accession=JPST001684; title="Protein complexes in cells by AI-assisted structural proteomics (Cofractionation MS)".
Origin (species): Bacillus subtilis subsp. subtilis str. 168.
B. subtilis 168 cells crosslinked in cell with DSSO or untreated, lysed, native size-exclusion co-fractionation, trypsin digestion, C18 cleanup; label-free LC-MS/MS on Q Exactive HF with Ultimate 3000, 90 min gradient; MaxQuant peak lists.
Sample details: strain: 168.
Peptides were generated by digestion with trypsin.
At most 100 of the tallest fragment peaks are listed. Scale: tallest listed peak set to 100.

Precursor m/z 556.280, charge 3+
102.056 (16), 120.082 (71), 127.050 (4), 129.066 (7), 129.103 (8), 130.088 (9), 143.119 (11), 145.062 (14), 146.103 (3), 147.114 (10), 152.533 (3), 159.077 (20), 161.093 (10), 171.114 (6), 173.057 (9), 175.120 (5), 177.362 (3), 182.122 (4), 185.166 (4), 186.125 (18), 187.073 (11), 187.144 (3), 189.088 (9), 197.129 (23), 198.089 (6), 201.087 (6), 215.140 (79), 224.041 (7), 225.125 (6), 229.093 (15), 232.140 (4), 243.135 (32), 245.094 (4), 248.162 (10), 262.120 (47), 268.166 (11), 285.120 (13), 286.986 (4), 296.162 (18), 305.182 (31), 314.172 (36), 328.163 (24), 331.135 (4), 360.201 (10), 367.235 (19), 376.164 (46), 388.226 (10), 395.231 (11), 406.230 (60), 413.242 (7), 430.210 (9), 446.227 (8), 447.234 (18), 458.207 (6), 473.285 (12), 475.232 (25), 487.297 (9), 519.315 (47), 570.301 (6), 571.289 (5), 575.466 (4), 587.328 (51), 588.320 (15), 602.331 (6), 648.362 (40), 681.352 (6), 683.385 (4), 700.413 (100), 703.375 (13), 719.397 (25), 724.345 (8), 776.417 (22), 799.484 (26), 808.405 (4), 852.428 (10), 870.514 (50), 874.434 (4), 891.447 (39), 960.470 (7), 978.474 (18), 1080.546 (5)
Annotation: y1 +K at 147.11; y2 +T at 248.16; y3 +G at 305.18; y4 +T at 406.23; y5 +I at 519.32; y6 +E at 648.36; y7 +A at 719.40; y7^2+ at 360.20; y8 +G at 776.42; y9 +N[+0.9840] at 891.45; y9^2+ at 446.23; y10 +S at 978.47; b2 +FN at 262.12; b3 +N at 376.16; b4 +V at 475.23; b5 +L at 588.32; y1-H2O at 129.10; y1-NH3 at 130.09; y4-H2O at 388.23; y10-H2O at 960.47; b2-NH3 at 245.09; b4-NH3 at 458.21; b5-H2O at 570.30; b5-NH3 at 571.29; a4 at 447.23; int. GA at 129.07; int. N[+0.9840]G-CO at 145.06; int. TG at 159.08; int. TS-CO at 161.09; int. N[+0.9840]G at 173.06; int. LT-CO at 187.14; int. TS at 189.09; int. LT-H2O at 197.13; int. AE at 201.09; int. LT at 215.14; int. EI-H2O at 225.13; int. NN at 229.09; int. EI at 243.14; int. AEI-H2O at 296.16; int. AEI at 314.17; int. NNV at 328.16; imm(E) at 102.06; imm(F) at 120.08
Assignment: FNNVLTSN[+0.9840]GAEITGTK, probability 0.99
PTMs: deamidation on N8 | Calculated mass: 1665.8210 Da | Bond coverage: 14 of 15 | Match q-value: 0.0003 | Organism: Bacillus subtilis | Stretches of unproven order: F1-N2